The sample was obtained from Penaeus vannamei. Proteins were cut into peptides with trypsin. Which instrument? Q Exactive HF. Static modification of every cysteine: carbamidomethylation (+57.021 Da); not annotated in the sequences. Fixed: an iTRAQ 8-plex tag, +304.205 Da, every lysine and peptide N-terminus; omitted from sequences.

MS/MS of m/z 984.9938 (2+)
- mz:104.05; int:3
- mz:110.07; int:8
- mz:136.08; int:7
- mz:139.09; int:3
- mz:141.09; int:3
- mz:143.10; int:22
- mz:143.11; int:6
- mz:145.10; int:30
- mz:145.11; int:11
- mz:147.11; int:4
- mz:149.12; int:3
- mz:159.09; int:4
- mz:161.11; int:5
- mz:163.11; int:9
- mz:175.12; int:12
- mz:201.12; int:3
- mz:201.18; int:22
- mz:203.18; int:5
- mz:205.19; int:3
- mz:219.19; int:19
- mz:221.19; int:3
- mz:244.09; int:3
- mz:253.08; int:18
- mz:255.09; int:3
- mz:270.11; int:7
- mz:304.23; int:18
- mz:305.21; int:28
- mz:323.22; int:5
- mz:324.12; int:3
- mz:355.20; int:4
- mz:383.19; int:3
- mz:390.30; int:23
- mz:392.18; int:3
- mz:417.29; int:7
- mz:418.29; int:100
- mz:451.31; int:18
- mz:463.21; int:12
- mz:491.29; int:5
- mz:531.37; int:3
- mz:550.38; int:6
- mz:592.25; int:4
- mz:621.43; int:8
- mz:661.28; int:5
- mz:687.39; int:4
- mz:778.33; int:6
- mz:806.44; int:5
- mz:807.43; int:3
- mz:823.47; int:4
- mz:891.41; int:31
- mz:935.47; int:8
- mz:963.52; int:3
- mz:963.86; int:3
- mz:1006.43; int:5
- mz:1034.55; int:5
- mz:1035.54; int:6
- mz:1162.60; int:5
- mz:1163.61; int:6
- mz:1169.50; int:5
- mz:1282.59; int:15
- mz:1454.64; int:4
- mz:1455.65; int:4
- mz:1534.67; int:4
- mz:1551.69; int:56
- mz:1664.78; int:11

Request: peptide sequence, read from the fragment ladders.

Taking the precursor at m/z 984.9938 with its charge of 2+, we get a neutral mass of 1967.973 Da.

The y series goes from the C-terminus, and its starting value is water plus a proton (19.018):
y1 175.12: +156.10 = R
y3 392.18: +217.06 = a gap (could be C(+57.02) + G, in either order)
y4 463.21: +71.03 = A
y5 592.25: +129.04 = E
y6 778.33: +186.08 = W
y7 891.41: +113.08 = L/I
y8 1006.43: +115.02 = D
y9 1169.50: +163.07 = Y
y10 1282.59: +113.09 = L/I
y12 1454.64: +172.05 = a gap (could be D + G, in either order)
y13 1551.69: +97.05 = P
From: last y ion; to: whole peptide (MH+); difference: 417.29 = L/I with the terminal +304.21

b-ion ladder, read starting at the N-terminus, from a single proton (1.007):
b1 418.29: +417.28 = L/I with the terminal +304.21
b? 687.39: +269.10 = an unassigned stretch

That gives LP{172.05}LYDLWEA{217.06}R; these steps do not settle the rest. Leu and Ile weigh the same, so both are written L.

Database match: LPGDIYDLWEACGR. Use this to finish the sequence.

172.05: GD, 172.048 by calculation
217.06: C(cam)G, 217.052 by calculation
Its calculated mass is 1967.972 Da, and the precursor gives 1967.973.

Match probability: 99%
Fragment assignments:
* 136.08 = imm Y
* 159.09 = imm W
* 175.12 = y1
* 270.11 = PGD internal
* 305.21 = cleaved tag
* 383.19 = PGDI internal
* 390.30 = a1
* 392.18 = y3
* 418.29 = b1
* 463.21 = y4
* 592.25 = y5
* 661.28 = PGDIYD internal
* 687.39 = b4
* 778.33 = y6
* 891.41 = y7
* 1006.43 = y8
* 1169.50 = y9
* 1282.59 = y10
* 1454.64 = y12
* 1455.65 = y12 iso1
* 1534.67 = y13-NH3
* 1551.69 = y13
Probably mixed in: WSLDEVQLSDMSLQDYIAVK (3+), giving y1 451.31, y2 550.38, y3 621.43, b4 806.44, b5 935.47, b6 1034.55, b7 1162.60